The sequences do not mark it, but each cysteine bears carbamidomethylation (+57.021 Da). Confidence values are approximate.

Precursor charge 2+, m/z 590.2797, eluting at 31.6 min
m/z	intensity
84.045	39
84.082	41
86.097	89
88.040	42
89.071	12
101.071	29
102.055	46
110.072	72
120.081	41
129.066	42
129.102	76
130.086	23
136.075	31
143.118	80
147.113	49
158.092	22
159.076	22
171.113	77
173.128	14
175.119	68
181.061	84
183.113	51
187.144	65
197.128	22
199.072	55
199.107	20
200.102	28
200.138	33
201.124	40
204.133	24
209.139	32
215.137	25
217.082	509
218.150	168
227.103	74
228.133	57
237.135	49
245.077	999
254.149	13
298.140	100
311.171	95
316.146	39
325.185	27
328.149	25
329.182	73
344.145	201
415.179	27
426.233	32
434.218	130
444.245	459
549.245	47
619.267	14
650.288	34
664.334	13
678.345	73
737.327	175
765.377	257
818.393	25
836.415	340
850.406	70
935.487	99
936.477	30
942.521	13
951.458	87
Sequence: DEVASSFPEAK
Reliability: 0.99
Monoisotopic mass: 1178.5455 Da
Species: Myxococcus xanthus
Precursor neutral mass: 1178.545 Da
Order not shown by the fragments: D1-E2, S6-F7, P8-E9
Marked peaks:
84.045	39	E-18 immonium
84.082	41	K-17 immonium
86.097	89	?
88.040	42	a1
89.071	12	?
101.071	29	?
102.055	46	E immonium
110.072	72	?
120.081	41	F immonium
129.066	42	?
129.102	76	y1-18
130.086	23	y1-17
136.075	31	?
143.118	80	internal VA-28
147.113	49	y1
158.092	22	?
159.076	22	internal AS
171.113	77	internal VA
173.128	14	?
175.119	68	?
181.061	84	?
183.113	51	?
187.144	65	?
197.128	22	?
199.072	55	?
199.107	20	internal PE-28
200.102	28	?
200.138	33	y2-18
201.124	40	y2-17
204.133	24	?
209.139	32	?
215.137	25	?
217.082	509	a2
218.150	168	y2
227.103	74	internal PE
228.133	57	?
237.135	49	?
245.077	999	b2
254.149	13	?
298.140	100	internal PEA
311.171	95	?
316.146	39	?
325.185	27	?
328.149	25	?
329.182	73	y3-18
344.145	201	b3
415.179	27	b4
426.233	32	y4-18
434.218	130	?
444.245	459	y4
549.245	47	?
619.267	14	?
650.288	34	?
664.334	13	?
678.345	73	y6
737.327	175	?
765.377	257	y7
818.393	25	?
836.415	340	y8
850.406	70	?
935.487	99	y9
936.477	30	?
942.521	13	?
951.458	87	?

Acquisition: The sample under study is from Myxococcus xanthus DK 1622. Experimental condition: strain: DK1622 derivative. Digest: trypsin. Measured on Q Exactive.